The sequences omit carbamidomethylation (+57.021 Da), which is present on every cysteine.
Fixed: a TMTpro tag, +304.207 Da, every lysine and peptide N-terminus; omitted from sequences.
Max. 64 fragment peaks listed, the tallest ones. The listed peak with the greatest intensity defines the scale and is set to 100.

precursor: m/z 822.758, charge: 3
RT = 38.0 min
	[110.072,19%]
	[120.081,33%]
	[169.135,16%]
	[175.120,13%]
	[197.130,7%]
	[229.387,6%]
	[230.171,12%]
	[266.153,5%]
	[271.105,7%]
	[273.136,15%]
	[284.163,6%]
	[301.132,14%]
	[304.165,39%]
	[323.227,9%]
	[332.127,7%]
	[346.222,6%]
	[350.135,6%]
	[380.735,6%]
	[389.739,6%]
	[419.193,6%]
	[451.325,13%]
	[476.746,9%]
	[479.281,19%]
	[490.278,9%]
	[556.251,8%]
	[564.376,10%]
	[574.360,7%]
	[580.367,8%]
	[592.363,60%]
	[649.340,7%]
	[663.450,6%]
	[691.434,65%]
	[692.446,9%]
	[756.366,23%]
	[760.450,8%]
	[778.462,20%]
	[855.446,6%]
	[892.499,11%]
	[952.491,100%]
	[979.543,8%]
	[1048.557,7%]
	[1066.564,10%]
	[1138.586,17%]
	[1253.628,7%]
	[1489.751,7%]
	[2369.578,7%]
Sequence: SSIVSNSSFDSVPVSLHDER
Match confidence: confident, 99%
Next best: none close
Modifications: only the fixed ones
Intensity explained: 79%
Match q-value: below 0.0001
Source protein: Rap guanine nucleotide exchange factor 2 (Rapgef2, Q8CHG7)
Residues: 1151-1170
Species: Mus musculus
Precursor neutral mass: 2465.252 Da
Order taken from the database: S1-S2, S11-V12, S15-L16
Annotation: 175.120 -> y1, 304.165 -> y2, 419.193 -> y3, 556.251 -> y4, 756.366 -> y6, 855.446 -> y7, 952.491 -> y8, 476.746 -> y8^2, 1138.586 -> y10, 1253.628 -> y11, 479.281 -> b2, 592.363 -> b3, 691.434 -> b4, 778.462 -> b5, 892.499 -> b6, 979.543 -> b7, 1066.564 -> b8, 574.360 -> b3-H2O, 760.450 -> b5-H2O, 1048.557 -> b8-H2O, 564.376 -> a3, 169.135 -> int. VP-CO, 197.130 -> int. VP, 266.153 -> int. SVP-H2O, 284.163 -> int. SVP, 332.127 -> int. SFD-H2O, 350.135 -> int. SFD, 110.072 -> immonium H, 120.081 -> immonium F

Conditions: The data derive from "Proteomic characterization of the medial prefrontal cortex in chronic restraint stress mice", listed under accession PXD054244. The biological material was derived from Mus musculus. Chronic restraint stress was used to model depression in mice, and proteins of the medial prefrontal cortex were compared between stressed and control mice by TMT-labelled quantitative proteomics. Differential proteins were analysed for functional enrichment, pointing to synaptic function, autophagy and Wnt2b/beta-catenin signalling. Sample conditions: material: medial prefrontal cortex. Protein digestion was performed with trypsin. Acquired on Orbitrap Fusion Lumos.